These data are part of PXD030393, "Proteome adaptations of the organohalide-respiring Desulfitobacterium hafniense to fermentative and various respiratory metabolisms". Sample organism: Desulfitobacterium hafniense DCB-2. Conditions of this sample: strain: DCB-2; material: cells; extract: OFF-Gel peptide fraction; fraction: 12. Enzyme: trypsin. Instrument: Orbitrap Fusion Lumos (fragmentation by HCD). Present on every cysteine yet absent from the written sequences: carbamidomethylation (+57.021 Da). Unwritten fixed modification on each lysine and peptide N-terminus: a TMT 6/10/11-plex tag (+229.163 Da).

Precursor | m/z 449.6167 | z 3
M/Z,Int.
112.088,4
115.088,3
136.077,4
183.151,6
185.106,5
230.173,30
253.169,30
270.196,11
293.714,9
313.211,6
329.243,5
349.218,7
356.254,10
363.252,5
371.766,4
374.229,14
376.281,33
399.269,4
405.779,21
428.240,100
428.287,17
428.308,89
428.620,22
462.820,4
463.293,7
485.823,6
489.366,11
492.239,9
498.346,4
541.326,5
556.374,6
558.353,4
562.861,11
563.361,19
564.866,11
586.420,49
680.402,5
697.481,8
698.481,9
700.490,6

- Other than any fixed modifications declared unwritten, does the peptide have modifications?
  Yes, modified as follows: oxidation on M1.

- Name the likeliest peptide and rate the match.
  M(+15.99)DIRPIK
ID confidence: 99%

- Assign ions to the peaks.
  376.281 y1, 489.366 y2, 586.420 y3, 293.714 y3(2+), 371.766 y4(2+), 428.308 y5(2+), 485.823 y6(2+), 492.239 b2, 363.252 y4-NH3(2+), 428.240 b2-CH4SO, 541.326 b3-CH4SO, 349.218 a1, 428.287 p-CH4SO(3+), 112.088 immonium R-NH3, 230.173 tag ion, 428.620 p-CH4SO(3+) M+1